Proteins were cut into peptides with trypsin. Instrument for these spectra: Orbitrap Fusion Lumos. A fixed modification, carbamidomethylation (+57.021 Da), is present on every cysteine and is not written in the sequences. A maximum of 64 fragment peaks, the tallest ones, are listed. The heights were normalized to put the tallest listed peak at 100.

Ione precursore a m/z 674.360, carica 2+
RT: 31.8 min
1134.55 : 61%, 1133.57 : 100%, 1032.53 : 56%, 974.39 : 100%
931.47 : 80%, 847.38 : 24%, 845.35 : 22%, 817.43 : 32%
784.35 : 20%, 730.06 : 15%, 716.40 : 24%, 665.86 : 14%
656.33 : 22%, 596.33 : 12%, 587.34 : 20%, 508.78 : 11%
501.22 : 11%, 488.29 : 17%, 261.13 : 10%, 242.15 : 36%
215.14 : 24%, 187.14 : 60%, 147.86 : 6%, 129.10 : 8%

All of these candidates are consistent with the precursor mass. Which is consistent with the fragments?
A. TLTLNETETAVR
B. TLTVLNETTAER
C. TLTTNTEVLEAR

Candidate C.

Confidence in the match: 0.99
Marked peaks: 488.29 is y4+, 587.34 is y5+ +V, 716.40 is y6+ +E, 817.43 is y7+ +T, 931.47 is y8+ +N, 1032.53 is y9+ +T, 1133.57 is y10+ +T, 215.14 is b2+ +TL, 187.14 is a2+